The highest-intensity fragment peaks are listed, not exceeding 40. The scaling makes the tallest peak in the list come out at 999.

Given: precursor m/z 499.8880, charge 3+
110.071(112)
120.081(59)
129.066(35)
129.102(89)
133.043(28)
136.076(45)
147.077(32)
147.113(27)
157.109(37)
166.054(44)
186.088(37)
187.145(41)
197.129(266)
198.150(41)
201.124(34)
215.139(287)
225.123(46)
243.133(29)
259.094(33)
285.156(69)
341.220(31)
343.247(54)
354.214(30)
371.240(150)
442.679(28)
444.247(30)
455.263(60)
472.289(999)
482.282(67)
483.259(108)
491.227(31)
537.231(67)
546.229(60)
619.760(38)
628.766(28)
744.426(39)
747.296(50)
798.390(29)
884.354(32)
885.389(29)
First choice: ELEEIHGIHC[+57.0215]NM[+15.9949]
ID confidence: 75%
Precursor neutral mass: 1496.642 Da
Matched peaks: y1 166.054; y6 747.296; y7 884.354; y7++ 442.679; b2 243.133; y10-NH3++ 619.760; b2-H2O 225.123; a2 215.139; imm H 110.071; imm C(cam) 133.043

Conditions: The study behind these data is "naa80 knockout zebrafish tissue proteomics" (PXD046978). The specimen is from Danio rerio. Zebrafish carrying CRISPR knockout alleles of naa80, the actin N-terminal acetyltransferase, were used to test whether Naa80 acetylates actins in vivo. Skeletal muscle, heart and gut from wild-type, heterozygous and homozygous (two allele) adult fish were analysed by shotgun proteomics to read actin N-terminal acetylation status. The sample: material: gut; genotype: wild type. Digested with trypsin. Recorded with HCD fragmentation (instrument: Orbitrap Exploris 480).